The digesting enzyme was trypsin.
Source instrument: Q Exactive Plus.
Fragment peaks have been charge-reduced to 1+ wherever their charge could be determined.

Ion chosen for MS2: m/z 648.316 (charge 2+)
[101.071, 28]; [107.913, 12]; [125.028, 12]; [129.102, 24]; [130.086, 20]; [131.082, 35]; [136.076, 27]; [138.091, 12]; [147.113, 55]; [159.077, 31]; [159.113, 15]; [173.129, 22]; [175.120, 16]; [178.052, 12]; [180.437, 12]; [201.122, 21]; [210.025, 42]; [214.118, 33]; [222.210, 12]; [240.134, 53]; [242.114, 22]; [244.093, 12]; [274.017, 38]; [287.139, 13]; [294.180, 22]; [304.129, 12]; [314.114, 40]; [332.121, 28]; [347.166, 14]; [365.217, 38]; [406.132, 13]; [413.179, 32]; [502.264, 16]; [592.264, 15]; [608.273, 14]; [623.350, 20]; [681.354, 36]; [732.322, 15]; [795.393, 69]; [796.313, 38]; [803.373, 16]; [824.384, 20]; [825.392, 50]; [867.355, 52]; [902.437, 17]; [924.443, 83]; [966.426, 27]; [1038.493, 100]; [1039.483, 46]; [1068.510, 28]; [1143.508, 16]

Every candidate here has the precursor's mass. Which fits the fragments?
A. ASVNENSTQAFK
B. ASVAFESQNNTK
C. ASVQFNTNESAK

The answer is ASVNENSTQAFK, option A. Matched b and y ions by option: 8 for A, 3 for B and 3 for C.

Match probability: 99%
Assigned peaks: 147.113 = y1, 294.180 = y2, 365.217 = y3, 681.354 = y6, 795.393 = y7, 924.443 = y8, 1038.493 = y9, 159.077 = b2, 129.102 = y1-H2O, 130.086 = y1-NH3, 240.134 = b3-H2O, 131.082 = a2, 101.071 = immonium Q